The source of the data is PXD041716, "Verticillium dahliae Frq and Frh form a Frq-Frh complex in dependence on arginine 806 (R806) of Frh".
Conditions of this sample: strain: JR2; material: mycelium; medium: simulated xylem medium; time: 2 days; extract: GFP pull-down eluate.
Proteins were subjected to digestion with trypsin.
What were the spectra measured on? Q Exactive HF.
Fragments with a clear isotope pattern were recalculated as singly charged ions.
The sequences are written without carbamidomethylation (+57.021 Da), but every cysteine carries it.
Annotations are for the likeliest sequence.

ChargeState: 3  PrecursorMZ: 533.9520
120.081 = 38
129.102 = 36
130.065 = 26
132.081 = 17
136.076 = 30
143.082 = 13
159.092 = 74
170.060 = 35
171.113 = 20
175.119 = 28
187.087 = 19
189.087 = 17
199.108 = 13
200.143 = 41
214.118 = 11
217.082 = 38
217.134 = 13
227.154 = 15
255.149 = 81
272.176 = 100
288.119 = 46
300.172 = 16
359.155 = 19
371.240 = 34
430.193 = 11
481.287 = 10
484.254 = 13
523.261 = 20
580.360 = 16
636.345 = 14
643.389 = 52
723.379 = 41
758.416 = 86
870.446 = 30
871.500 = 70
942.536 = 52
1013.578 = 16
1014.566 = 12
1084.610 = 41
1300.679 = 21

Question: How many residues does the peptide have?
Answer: A total of 15 residues.

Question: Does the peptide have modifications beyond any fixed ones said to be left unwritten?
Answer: None.

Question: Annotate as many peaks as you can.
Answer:
y1 +R	175.119
y3 +PV	371.240
y6 +GSK	643.389
y7 +D	758.416
y8 +L	871.500
y9 +A	942.536
y10 +A	1013.578
y11 +A	1084.610
y13 +SE	1300.679
b2 +WL	300.172
a2	272.176
internal AA	143.082
internal SE-CO	189.087
internal AAA	214.118
internal SE	217.082
internal SEA	288.119
internal SEAA	359.155
imm. W	159.092

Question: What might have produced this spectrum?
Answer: WLSEAAALDGSKPVR
Posterior probability: 0.99